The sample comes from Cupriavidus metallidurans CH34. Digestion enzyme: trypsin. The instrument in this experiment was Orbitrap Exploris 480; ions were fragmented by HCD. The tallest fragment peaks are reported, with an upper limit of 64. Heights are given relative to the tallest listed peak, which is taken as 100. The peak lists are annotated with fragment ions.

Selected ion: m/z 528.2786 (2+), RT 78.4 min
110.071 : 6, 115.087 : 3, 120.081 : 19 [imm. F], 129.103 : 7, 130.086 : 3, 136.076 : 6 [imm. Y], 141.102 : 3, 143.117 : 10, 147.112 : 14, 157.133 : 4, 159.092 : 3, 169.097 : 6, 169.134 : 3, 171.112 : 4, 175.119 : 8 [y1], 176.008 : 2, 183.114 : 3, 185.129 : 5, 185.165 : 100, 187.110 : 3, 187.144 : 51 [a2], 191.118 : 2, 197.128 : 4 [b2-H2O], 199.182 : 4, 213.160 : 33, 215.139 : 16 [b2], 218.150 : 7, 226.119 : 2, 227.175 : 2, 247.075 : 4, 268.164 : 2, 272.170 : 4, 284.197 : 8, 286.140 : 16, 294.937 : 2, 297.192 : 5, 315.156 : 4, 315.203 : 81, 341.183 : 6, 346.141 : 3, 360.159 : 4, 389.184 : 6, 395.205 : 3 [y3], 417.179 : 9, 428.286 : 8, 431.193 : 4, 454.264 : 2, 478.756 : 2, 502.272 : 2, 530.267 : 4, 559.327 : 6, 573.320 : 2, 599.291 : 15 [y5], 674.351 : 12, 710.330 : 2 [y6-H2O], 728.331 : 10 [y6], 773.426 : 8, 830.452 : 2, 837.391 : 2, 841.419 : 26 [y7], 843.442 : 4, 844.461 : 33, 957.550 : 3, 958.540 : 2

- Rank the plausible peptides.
  TILEGFGYR (99%)
Looks chimeric with: VIAVDMLPAK, 2+, precursor 528.81. Ions: 147.112 -> y1, 213.160 -> b2, 218.150 -> y2, 284.197 -> b3, 315.203 -> y3, 428.286 -> y4, 559.327 -> y5, 674.351 -> y6, 773.426 -> y7, 844.461 -> y8